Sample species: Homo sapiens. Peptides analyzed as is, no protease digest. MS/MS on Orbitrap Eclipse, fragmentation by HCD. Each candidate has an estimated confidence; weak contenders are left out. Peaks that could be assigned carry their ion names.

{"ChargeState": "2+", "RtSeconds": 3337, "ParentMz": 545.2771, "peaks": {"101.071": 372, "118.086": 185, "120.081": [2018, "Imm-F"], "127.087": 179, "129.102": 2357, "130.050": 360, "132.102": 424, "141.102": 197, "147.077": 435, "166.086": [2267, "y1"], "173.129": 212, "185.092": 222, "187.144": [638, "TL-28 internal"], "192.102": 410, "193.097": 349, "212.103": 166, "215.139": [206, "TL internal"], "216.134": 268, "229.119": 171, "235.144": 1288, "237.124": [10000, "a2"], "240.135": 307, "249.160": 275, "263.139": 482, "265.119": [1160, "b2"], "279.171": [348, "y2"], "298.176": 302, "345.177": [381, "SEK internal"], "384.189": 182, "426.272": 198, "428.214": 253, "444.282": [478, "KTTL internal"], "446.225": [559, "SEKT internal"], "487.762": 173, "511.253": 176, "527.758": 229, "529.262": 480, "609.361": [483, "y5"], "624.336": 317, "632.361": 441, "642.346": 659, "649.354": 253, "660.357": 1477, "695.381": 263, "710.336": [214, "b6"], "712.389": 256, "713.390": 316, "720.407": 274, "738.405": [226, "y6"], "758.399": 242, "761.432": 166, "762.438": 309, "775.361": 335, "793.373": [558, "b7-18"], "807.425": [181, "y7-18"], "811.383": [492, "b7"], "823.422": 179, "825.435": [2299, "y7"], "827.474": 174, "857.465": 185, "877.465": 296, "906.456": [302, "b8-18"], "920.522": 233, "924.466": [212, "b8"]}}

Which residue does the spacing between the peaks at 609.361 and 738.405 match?
The peaks are 129.044 apart, matching glutamate (E) with residue mass 129.043.

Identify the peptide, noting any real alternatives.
{"TYSEKTTLF": "99%"}

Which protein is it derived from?
Mucin-16 (MUC16, Q8WXI7), residues 4130 to 4138.